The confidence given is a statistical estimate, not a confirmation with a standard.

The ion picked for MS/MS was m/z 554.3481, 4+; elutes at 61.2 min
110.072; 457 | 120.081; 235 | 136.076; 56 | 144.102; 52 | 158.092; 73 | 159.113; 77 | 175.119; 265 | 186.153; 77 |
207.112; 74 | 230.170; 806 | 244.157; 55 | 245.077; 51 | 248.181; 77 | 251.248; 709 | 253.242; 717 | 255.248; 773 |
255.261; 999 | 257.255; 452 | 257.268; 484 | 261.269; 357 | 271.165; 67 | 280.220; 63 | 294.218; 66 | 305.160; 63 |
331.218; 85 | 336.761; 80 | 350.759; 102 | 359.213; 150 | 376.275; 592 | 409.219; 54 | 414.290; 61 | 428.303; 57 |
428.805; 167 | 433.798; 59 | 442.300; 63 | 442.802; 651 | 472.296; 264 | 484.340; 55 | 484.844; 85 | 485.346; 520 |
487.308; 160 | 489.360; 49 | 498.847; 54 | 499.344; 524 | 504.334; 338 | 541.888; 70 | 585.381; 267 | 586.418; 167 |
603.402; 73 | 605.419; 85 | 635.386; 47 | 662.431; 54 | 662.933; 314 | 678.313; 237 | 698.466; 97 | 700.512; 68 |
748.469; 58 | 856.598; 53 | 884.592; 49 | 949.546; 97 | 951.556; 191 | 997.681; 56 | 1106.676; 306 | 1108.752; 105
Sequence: (tmt)-K(tmt)LPSILVDEASVQK(tmt) - 0.99
PTMs: a TMT 6/10/11-plex tag on the N-terminus, a TMT 6/10/11-plex tag on K1 and a TMT 6/10/11-plex tag on K14 | Formula: C92[13C]12H179N20[15N]3O28 | Calculated mass: 2213.3604 Da | Precursor error: +1.3 ppm | Backbone bonds with an ion: 9 of 13 | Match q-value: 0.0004 | Order not fixed by the main ion series: P3-S4, L6-V7, E9-S11
Ions assigned: 230.170 [tag ion]; 244.157 [y(2)-NH3²⁺]; 294.218 [b(1)²⁺]; 350.759 [b(2)²⁺]; 376.275 [y(1)]; 433.798 [b(4)-H2O²⁺]; 442.802 [b(4)²⁺]; 487.308 [y(2)-NH3]; 499.344 [b(5)²⁺]; 504.334 [y(2)]; 603.402 [y(3)]; 605.419 [b(7)²⁺]; 662.933 [b(8)²⁺]; 700.512 [b(2)]; 856.598 [a(4)]; 884.592 [b(4)]; 997.681 [b(5)]

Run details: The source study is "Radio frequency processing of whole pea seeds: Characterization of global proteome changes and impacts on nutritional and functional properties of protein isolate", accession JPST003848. Sample: Lathyrus oleraceus subsp. oleraceus. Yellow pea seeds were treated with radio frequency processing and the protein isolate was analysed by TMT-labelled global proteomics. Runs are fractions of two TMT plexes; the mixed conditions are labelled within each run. Sample details: material: seed protein isolate. The protease here was trypsin. Instrument of acquisition: Q Exactive.